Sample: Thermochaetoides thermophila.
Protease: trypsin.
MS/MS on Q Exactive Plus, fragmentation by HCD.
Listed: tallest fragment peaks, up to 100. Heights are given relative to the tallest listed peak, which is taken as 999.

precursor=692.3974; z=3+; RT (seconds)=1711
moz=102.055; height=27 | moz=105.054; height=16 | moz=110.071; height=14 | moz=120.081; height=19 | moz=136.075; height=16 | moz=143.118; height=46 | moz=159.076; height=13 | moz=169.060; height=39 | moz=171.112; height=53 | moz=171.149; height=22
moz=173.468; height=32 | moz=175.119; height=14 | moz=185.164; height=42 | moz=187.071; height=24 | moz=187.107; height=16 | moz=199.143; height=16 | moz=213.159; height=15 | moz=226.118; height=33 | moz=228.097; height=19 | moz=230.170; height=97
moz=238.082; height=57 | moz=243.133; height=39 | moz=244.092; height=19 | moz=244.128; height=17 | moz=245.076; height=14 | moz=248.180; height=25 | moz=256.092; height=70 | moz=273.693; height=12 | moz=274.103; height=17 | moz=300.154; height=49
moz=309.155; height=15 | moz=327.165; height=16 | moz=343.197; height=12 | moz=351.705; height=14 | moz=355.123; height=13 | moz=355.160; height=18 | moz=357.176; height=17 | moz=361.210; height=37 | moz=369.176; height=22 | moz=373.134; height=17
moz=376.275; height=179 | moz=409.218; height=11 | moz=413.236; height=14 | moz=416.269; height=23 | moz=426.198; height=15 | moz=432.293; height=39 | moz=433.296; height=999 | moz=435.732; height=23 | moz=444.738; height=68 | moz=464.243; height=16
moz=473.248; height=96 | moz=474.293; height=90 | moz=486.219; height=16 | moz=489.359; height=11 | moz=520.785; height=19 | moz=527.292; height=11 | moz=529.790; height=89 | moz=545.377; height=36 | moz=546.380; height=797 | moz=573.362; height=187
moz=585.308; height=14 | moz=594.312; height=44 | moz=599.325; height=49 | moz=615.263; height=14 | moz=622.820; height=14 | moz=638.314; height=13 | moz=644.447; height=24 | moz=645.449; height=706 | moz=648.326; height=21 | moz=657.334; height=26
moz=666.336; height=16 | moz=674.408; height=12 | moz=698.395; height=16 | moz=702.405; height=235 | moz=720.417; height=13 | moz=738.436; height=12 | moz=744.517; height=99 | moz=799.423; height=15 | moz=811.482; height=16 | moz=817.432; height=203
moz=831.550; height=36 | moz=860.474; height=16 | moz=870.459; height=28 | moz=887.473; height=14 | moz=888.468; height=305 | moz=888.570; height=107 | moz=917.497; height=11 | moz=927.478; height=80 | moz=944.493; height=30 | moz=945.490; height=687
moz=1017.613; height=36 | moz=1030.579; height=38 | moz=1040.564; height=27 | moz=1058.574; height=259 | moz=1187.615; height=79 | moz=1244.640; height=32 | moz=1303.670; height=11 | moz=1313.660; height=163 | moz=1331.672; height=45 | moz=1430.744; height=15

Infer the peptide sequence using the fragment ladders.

For precursor m/z 692.3974 and charge 3+: neutral mass 2074.170 Da.

The y ions, taken from the C-terminus, build up from water plus a proton (19.018):
y1 376.275: +357.257 = K(+229.16)
y2 433.296: +57.021 = G
y3 546.380: +113.084 = L/I
y4 645.449: +99.069 = V
y5 744.517: +99.068 = V
y6 831.550: +87.033 = S
y7 888.570: +57.020 = G
y8 1017.613: +129.043 = E
End of the y ladder to MH+: 1057.56 = a stretch of undetermined residues

Start at 1.007 (a proton) and follow the b series from the N-terminus:
b1 361.210: +360.203 = M with the terminal +229.16
b2 474.293: +113.083 = L/I
b3 573.362: +99.069 = V
b4 702.405: +129.043 = E
b5 817.432: +115.027 = maybe D
b6 888.468: +71.036 = A
b7 945.490: +57.022 = G
b8 1058.574: +113.084 = L/I
b9 1187.615: +129.041 = E
b10 1244.640: +57.025 = G
b11 1331.672: +87.032 = S
b12 1430.744: +99.072 = V

These steps get as far as (+229.16)-MLVE[115.027]AGLEGSVVLGK(+229.16), leaving the gaps open. Leu and Ile weigh the same, so both are written L.

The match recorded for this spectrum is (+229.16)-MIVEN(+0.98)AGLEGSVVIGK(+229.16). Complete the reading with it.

- N(+0.98): calculated 115.027, observed 115.027
The peptide's calculated mass is 2074.175 Da.

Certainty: 0.99
Peak assignments: {"102.06": "imm. E", "143.12": "internal-GL-CO", "159.08": "internal-N(+0.98)A-CO", "171.11": "internal-GL", "171.15": "internal-VV-CO", "185.16": "internal-IV-CO", "187.07": "internal-N(+0.98)A", "187.11": "internal-SV", "199.14": "internal-VV", "213.16": "internal-IV", "226.12": "internal-GSV-H2O", "230.17": "tag ion", "243.13": "internal-LE", "244.09": "internal-N(+0.98)AG", "244.13": "internal-GSV", "245.08": "internal-EN(+0.98)", "256.09": "internal-EGS-H2O", "273.69": "y3++", "274.10": "internal-EGS", "300.15": "internal-GLE", "343.20": "internal-GSVV", "357.18": "internal-N(+0.98)AGL", "361.21": "b1+", "373.13": "internal-EN(+0.98)AG", "376.28": "y1+", "416.27": "y2-NH3+", "433.30": "y2+", "474.29": "b2+", "546.38": "y3+", "573.36": "b3+", "645.45": "y4+", "674.41": "a4+", "702.41": "b4+", "744.52": "y5+", "799.42": "b5-H2O+", "817.43": "b5+", "831.55": "y6+", "860.47": "a6+", "870.46": "b6-H2O+", "888.47": "b6+", "888.57": "y7+", "917.50": "a7+", "927.48": "b7-H2O+", "945.49": "b7+", "1017.61": "y8+", "1030.58": "a8+", "1040.56": "b8-H2O+", "1058.57": "b8+", "1187.62": "b9+", "1244.64": "b10+", "1303.67": "a11+", "1313.66": "b11-H2O+", "1331.67": "b11+", "1430.74": "b12+"}